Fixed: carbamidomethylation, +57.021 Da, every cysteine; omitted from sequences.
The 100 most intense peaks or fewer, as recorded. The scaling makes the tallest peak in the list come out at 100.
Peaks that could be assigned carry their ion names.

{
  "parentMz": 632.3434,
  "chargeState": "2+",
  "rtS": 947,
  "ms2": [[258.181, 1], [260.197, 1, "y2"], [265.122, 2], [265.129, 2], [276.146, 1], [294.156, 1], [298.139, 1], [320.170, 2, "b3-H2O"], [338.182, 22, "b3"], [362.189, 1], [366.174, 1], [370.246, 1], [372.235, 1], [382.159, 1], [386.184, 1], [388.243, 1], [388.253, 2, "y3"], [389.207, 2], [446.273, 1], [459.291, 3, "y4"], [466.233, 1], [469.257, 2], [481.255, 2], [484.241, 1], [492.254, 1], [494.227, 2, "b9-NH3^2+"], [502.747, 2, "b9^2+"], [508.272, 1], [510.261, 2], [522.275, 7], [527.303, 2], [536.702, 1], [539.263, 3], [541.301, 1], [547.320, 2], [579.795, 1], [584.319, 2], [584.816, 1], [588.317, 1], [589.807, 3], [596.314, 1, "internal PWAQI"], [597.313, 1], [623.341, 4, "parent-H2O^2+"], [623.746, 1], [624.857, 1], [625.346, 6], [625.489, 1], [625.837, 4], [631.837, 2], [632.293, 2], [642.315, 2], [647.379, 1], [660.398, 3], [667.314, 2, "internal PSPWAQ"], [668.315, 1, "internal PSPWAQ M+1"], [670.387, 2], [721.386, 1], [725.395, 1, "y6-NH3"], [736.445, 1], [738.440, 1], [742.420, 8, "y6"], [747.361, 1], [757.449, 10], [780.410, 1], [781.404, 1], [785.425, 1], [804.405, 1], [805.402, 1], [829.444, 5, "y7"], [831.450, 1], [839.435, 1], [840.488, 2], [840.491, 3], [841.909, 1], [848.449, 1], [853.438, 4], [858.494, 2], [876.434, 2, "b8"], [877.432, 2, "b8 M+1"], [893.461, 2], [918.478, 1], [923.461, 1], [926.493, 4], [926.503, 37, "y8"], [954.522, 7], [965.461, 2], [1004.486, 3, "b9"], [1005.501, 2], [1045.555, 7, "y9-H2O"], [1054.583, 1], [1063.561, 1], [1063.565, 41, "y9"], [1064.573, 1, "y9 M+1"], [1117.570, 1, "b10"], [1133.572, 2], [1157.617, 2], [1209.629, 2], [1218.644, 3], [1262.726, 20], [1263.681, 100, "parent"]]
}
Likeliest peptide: TVHPSPWAQIK
Reliability: confident
Chemical formula: C59H90N16O15
Calculated monoisotopic mass: 1262.6772 Da
Mass error: -3.9 ppm
Share of listed intensity explained: 60%
Cleavages seen: 8 of 10
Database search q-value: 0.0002
Species: Akkermansia muciniphila
Neutral mass: 1262.672 Da
Specificity: one end was not made by the enzyme
Order not shown by the fragments: T1-V2, P6-W7

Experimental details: organism=Akkermansia muciniphila ATCC BAA-835. Sample details: strain: ATCC BAA-835; treatment: monoculture; medium: BHI base medium; material: cell pellet; time: 24 h. The enzyme used for digestion was trypsin. Mass spectrometer used: timsTOF Pro.